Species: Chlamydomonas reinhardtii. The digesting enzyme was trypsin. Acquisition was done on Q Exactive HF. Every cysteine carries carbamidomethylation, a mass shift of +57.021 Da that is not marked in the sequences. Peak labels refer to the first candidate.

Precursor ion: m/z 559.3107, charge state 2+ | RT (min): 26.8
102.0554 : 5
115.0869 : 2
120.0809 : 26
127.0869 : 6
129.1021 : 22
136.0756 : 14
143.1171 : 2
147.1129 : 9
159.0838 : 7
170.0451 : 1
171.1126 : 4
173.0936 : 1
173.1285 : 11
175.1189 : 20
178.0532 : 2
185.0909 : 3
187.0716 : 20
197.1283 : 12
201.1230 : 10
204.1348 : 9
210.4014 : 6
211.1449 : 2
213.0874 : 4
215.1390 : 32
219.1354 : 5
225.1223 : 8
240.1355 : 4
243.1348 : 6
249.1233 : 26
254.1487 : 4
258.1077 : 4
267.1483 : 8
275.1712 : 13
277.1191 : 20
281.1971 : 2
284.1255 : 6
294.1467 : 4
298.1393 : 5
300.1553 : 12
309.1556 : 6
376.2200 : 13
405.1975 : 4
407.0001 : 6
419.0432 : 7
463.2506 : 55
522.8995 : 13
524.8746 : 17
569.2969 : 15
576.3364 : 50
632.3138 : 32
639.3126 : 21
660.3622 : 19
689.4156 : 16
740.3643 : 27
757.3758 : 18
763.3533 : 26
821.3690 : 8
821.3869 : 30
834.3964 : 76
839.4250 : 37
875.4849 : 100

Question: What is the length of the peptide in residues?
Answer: A total of 11 residues.

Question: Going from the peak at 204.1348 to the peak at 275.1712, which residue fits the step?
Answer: The separation is 71.0364, consistent with alanine (A) at residue mass 71.0371.

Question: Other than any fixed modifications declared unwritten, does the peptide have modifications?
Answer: Nope.

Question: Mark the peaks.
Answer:
147.1129 y1 +K
204.1348 y2 +G
275.1712 y3 +A
376.2200 y4 +T
463.2506 y5 +S
576.3364 y6 +L
689.4156 y7 +I
875.4849 y9 +GE
243.1348 b2 +EI
300.1553 b3 +G
129.1021 y1-18
225.1223 b2-18
102.0554 a1
215.1390 a2

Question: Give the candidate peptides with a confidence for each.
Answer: EIGEILSTAGK (confidence 99%)

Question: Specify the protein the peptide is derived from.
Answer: Uncharacterized protein (CHLRE_11g467535v5, A8JF47), residues 113 to 123.

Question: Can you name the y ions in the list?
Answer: y1, y2, y3, y4, y5, y6, y7 and y9.